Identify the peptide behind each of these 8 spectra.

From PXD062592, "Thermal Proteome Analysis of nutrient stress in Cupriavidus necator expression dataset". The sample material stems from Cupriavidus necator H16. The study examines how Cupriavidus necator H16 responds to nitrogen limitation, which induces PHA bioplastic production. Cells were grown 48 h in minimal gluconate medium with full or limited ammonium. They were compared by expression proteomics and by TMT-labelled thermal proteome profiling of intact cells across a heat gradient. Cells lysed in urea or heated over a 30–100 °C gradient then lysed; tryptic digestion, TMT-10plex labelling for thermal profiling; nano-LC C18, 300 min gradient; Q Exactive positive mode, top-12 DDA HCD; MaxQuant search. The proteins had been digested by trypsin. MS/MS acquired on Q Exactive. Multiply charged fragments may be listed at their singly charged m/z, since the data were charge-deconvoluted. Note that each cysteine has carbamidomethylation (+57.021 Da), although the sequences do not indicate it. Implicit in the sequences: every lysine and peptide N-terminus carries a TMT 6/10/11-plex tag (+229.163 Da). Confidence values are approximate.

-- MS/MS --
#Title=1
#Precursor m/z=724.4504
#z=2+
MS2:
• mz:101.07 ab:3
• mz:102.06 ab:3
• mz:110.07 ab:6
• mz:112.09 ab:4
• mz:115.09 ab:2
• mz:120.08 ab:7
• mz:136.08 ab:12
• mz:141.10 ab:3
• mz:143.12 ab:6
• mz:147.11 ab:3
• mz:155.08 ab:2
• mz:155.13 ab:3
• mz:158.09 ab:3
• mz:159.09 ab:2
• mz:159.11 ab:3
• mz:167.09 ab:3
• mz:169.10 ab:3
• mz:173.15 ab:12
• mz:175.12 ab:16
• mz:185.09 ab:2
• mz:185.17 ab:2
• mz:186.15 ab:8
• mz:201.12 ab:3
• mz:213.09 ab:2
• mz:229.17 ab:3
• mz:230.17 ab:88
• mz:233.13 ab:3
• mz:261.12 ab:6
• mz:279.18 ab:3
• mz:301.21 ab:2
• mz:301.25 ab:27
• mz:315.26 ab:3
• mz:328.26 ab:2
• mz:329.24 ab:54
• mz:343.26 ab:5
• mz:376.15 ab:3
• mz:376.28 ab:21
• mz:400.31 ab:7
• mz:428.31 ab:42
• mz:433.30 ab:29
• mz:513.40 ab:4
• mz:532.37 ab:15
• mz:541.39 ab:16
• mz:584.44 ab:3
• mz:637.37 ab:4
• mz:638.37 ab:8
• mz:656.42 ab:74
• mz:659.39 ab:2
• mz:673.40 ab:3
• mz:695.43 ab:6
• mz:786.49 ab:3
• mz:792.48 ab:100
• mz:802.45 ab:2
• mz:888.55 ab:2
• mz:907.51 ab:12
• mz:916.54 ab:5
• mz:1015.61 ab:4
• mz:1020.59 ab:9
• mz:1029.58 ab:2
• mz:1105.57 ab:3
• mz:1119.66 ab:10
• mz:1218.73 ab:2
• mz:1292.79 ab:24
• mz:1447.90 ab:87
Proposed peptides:
1. VVIDPYVGK (99%)
Mods: only the fixed ones
Peaks accounted for:
y5 792.48
whole tag 230.17
precursor 1447.90
b4 656.42
b1 329.24
b2 428.31
y2 433.30
a1 301.25
y1 376.28
b3 541.39
y3 532.37
y6 907.51
immonium Y 136.08
y8 1119.66
y7 1020.59
a2 400.31
y4 695.43
int PY 261.12
b6 916.54
b7 1015.61
a3 513.40
int PY-CO 233.13
int DPY 376.15
int DP 213.09
int DP-CO 185.09
a6 888.55

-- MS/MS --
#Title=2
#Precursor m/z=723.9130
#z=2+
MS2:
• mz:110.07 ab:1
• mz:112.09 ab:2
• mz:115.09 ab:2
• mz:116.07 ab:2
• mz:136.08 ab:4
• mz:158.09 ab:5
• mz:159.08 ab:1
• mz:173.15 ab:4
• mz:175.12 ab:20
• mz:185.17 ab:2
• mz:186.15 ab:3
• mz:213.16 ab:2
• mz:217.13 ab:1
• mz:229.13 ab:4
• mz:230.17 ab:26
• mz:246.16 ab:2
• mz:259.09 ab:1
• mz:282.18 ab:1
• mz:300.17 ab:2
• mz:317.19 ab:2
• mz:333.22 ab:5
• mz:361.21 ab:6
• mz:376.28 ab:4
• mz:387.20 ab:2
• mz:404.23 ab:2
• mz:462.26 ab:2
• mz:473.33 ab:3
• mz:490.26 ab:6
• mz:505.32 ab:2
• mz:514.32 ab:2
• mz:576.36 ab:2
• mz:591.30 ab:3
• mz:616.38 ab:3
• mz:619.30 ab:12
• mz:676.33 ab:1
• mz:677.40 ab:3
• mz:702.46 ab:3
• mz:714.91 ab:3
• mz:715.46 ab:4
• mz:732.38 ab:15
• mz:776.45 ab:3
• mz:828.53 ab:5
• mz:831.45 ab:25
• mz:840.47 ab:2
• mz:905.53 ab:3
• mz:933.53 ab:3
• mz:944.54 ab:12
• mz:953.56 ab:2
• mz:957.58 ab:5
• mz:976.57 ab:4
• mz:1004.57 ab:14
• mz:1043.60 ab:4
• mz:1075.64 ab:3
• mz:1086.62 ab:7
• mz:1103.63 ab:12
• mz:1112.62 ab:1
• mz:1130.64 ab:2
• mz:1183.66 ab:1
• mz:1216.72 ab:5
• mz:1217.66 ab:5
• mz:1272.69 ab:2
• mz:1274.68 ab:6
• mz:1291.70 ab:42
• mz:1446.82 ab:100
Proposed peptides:
1. MEEIVIVSAAR (99%)
Mods: only the fixed ones
Peaks accounted for:
precursor 1446.82
whole tag 230.17
b5 831.45
y1 175.12
b4 732.38
b3 619.30
b6 944.54
y10 1086.62
b1 361.21
b2 490.26
y9 957.58
y8 828.53
a1 333.22
y1-NH3 158.09
y2-NH3 229.13
y7 715.46
b7 1043.60
precursor-H2O²⁺ 714.91
y6 616.38
a3 591.30
a2 462.26
immonium R-NH3 112.09
y4 404.23
y3-NH3 300.17
y4-NH3 387.20
b8 1130.64
y3 317.19
y2 246.16
b8-H2O 1112.62
b9-H2O 1183.66

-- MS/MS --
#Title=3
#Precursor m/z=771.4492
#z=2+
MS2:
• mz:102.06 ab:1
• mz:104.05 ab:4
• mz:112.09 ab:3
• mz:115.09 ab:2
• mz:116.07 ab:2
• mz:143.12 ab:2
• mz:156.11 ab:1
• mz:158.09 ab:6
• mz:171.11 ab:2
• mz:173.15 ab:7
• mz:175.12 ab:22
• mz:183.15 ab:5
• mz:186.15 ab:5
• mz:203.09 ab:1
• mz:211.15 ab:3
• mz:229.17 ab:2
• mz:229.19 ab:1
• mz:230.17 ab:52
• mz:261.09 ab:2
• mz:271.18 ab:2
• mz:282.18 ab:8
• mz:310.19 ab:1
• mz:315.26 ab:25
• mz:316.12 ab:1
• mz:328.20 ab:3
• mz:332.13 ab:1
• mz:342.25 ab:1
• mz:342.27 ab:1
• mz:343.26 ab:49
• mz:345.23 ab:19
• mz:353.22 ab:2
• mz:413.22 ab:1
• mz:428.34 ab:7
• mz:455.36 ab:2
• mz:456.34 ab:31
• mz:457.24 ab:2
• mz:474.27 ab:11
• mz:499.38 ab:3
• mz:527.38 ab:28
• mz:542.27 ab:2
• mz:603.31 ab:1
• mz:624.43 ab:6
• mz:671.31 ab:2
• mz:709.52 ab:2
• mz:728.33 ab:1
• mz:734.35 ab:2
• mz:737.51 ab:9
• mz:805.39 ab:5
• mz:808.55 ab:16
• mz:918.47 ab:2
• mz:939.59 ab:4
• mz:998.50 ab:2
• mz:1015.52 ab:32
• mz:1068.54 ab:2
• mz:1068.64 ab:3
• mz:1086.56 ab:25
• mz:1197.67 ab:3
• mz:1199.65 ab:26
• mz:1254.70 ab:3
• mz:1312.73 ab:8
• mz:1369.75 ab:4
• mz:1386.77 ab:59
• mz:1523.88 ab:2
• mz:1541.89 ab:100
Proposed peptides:
1. LIAPIAMEEGLR (99%)
Mods: only the fixed ones
Peaks accounted for:
precursor 1541.89
whole tag 230.17
b1 343.26
y9 1015.52
b2 456.34
b3 527.38
y11 1199.65
y10 1086.56
a1 315.26
y1 175.12
y3 345.23
b6 808.55
y4 474.27
b5 737.51
int IAP 282.18
a2 428.34
y1-NH3 158.09
b4 624.43
int PI-CO 183.15
y7 805.39
immonium M 104.05
b7 939.59
y3-NH3 328.20
b8 1068.64
b9 1197.67
int PI 211.15
b10 1254.70
a3 499.38
immonium R-NH3 112.09
int GL-CO 143.12
y9-NH3 998.50
int PIAME 542.27
y6 734.35
y2-NH3 271.18
y8 918.47
int APIA 353.22
y4-NH3 457.24
int ME 261.09
a5 709.52
int GL 171.11
int PIAMEE 671.31
int AME 332.13
int PIAM 413.22
int AM 203.09
immonium E 102.06
int EEG 316.12
y5 603.31

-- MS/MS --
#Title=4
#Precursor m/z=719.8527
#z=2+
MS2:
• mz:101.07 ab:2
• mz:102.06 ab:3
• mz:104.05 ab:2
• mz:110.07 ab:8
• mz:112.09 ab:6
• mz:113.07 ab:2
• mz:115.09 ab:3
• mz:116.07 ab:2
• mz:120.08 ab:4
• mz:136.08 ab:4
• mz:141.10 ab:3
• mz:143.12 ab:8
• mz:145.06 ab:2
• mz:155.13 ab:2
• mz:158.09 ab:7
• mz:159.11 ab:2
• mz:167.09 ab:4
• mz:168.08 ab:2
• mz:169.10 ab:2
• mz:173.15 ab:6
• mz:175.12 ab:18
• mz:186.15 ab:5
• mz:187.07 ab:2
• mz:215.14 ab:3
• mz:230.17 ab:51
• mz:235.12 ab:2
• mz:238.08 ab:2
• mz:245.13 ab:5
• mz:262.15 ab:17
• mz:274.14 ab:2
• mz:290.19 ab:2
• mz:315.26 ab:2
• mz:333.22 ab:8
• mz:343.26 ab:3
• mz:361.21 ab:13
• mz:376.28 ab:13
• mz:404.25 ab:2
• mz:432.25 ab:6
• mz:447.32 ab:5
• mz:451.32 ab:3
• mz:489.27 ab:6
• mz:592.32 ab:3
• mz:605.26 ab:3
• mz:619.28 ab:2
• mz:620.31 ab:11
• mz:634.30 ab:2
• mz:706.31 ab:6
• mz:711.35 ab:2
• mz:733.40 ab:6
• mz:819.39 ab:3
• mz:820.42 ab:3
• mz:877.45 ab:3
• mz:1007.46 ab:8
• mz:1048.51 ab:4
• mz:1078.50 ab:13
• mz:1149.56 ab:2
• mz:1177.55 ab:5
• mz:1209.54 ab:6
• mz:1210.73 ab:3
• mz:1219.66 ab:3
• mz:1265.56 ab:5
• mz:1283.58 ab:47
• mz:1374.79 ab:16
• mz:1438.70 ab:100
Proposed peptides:
1. MAGMLSGGGGESR (99%)
Mods: only the fixed ones
Peaks accounted for:
precursor 1438.70
whole tag 230.17
y1 175.12
y2 262.15
y12 1078.50
b1 361.21
b4 620.31
a1 333.22
y11 1007.46
y1-NH3 158.09
immonium R-NH3 112.09
b3 489.27
b2 432.25
b5 733.40
y8 706.31
b11 1177.55
y2-NH3 245.13
b10 1048.51
b6 820.42
b7 877.45
y9 819.39
a4 592.32
immonium E 102.06
immonium M 104.05
a11 1149.56
y7 619.28
a2 404.25

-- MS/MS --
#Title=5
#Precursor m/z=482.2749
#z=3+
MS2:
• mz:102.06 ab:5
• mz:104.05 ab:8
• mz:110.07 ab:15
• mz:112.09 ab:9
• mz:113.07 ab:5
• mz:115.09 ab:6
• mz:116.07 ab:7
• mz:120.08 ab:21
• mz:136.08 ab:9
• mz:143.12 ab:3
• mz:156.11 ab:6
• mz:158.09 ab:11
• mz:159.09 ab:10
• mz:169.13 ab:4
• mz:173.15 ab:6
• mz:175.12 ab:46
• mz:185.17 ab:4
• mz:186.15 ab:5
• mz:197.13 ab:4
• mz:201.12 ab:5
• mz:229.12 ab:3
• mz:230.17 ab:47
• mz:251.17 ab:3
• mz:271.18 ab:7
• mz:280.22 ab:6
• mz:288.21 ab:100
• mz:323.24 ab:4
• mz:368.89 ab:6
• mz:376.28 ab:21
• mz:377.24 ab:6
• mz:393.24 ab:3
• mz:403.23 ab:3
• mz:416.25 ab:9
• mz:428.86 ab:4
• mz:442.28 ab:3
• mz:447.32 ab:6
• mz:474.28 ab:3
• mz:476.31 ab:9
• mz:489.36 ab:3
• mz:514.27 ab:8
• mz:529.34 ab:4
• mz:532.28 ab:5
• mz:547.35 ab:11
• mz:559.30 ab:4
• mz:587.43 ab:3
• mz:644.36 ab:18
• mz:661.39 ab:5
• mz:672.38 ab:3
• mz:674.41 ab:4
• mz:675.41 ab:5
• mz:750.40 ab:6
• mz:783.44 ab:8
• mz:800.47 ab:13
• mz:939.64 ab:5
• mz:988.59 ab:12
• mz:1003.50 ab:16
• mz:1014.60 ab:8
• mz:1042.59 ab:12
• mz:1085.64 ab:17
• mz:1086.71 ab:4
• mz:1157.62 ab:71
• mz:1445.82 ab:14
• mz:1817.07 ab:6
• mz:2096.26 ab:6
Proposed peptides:
1. WLDRIEDIR (99%)
Mods: only the fixed ones
Peaks accounted for:
y2 288.21
b7 1157.62
whole tag 230.17
y1 175.12
b3 644.36
b4 800.47
b6 1042.59
y1-NH3 158.09
immonium W 159.09
b1 416.25
immonium R-NH3 112.09
b4-NH3 783.44
y4-H2O 514.27
a6 1014.60
y2-NH3 271.18
int LD-CO 201.12
immonium E 102.06
y4 532.28
b2 529.34
y3 403.23
int LD 229.12

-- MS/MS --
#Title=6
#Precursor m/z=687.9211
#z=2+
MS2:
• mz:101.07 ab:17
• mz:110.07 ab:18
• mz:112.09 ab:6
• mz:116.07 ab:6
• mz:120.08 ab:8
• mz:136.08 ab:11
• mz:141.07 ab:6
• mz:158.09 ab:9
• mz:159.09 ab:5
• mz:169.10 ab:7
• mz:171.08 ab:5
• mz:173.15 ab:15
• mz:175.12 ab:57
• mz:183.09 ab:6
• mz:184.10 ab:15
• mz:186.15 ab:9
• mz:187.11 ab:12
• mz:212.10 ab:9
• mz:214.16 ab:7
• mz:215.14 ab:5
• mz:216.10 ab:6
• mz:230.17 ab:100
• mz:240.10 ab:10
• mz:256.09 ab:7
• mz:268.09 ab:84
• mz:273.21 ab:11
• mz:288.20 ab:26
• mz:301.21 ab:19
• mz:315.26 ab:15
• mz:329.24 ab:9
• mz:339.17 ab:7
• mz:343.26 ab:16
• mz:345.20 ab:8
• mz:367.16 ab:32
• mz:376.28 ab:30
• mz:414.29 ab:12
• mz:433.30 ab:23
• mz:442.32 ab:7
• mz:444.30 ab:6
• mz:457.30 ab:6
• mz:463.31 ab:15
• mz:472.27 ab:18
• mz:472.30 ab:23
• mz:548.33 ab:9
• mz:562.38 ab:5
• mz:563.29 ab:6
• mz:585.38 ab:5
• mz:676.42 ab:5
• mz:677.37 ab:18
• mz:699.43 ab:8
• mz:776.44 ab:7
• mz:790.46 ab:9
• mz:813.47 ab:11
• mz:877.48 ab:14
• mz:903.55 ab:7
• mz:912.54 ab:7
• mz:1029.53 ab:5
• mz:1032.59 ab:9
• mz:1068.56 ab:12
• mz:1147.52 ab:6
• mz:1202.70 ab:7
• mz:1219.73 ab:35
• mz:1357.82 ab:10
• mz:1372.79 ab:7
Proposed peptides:
1. IEINNVSK (99%)
Mods: only the fixed ones
Peaks accounted for:
whole tag 230.17
y1 376.28
b2 472.30
b1 343.26
a1 315.26
y2 463.31
b5 813.47
y5 790.46
y7 1032.59
b4 699.43
y6 903.55
b6 912.54
a2 444.30
y3 562.38
b3 585.38
y4 676.42

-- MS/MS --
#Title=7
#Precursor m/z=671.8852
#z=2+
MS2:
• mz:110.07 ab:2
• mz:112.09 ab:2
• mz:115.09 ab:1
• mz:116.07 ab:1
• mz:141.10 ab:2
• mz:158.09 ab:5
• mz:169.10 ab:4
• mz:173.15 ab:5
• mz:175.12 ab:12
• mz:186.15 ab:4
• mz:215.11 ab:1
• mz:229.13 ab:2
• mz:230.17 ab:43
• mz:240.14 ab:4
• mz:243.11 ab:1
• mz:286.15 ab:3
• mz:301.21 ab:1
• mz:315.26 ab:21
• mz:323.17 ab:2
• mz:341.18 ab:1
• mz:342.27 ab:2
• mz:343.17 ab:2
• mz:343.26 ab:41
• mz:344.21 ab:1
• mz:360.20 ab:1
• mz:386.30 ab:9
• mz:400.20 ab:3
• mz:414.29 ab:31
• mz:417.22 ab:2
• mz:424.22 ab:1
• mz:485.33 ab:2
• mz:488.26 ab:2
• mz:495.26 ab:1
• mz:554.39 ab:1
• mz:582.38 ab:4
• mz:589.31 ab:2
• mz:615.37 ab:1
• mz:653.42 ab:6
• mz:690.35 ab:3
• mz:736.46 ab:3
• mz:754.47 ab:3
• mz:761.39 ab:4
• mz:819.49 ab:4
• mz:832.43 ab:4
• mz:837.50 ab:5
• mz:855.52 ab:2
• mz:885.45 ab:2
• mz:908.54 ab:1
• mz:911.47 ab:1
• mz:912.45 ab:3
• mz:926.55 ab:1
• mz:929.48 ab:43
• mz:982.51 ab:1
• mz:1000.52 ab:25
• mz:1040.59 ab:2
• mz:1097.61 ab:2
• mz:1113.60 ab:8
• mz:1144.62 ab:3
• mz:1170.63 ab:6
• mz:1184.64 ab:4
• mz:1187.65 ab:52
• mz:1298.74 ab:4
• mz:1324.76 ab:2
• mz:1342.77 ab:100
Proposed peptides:
1. LAPAATTAGGGAR (99%)
Mods: only the fixed ones
Peaks accounted for:
precursor 1342.77
y11 929.48
whole tag 230.17
b1 343.26
b2 414.29
y12 1000.52
a1 315.26
y1 175.12
a2 386.30
b5 653.42
y1-NH3 158.09
b7-H2O 837.50
y9 761.39
b4 582.38
y10 832.43
int AP 169.10
int APA 240.14
y8 690.35
y11-NH3 912.45
y3-NH3 286.15
b6-H2O 736.46
y5-NH3 400.20
b6 754.47
y6 488.26
int AP-CO 141.10
immonium R-NH3 112.09
y7 589.31
b7 855.52
y5 417.22
y2-NH3 229.13
y4-NH3 343.17
b10 1040.59
b11 1097.61
y11-H2O 911.47
b8-H2O 908.54
int AGGG 243.11
y12-H2O 982.51
int PAAT 341.18
a4 554.39
b8 926.55
y4 360.20

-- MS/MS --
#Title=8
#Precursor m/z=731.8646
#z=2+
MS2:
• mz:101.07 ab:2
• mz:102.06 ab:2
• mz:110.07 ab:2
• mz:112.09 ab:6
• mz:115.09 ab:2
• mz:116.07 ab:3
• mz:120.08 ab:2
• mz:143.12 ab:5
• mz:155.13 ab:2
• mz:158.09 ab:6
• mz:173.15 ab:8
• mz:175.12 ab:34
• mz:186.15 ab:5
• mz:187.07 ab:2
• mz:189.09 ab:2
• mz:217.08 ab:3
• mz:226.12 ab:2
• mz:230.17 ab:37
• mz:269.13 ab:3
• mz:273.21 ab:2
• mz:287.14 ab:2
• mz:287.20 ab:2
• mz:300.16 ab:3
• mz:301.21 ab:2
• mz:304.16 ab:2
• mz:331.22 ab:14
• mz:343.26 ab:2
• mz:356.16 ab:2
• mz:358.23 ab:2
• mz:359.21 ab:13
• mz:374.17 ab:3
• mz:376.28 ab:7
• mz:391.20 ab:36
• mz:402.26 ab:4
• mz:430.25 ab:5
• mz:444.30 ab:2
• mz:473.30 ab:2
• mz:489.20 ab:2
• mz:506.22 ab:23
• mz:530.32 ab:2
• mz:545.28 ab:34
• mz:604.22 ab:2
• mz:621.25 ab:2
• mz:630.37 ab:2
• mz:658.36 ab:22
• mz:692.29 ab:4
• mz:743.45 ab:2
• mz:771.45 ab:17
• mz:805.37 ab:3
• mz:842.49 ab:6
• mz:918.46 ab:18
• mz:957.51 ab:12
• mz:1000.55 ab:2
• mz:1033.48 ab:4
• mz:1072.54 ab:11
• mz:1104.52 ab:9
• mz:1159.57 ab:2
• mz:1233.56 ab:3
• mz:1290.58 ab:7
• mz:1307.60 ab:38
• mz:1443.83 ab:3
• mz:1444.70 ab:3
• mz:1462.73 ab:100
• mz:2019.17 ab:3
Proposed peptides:
1. EADLLADDSER (99%)
Mods: only the fixed ones
Peaks accounted for:
precursor 1462.73
whole tag 230.17
y3 391.20
b3 545.28
y1 175.12
y4 506.22
b4 658.36
y8 918.46
b5 771.45
a1 331.22
b1 359.21
b7 957.51
b8 1072.54
y10 1104.52
b6 842.49
y1-NH3 158.09
immonium R-NH3 112.09
b2 430.25
y9 1033.48
a2 402.26
y6 692.29
y7 805.37
int ADL 300.16
int SE 217.08
y3-NH3 374.17
y2 304.16
y2-NH3 287.14
immonium E 102.06
y4-NH3 489.20
a5 743.45
b9 1159.57
y5 621.25
int AD 187.07
int SE-CO 189.09
a4 630.37
y5-NH3 604.22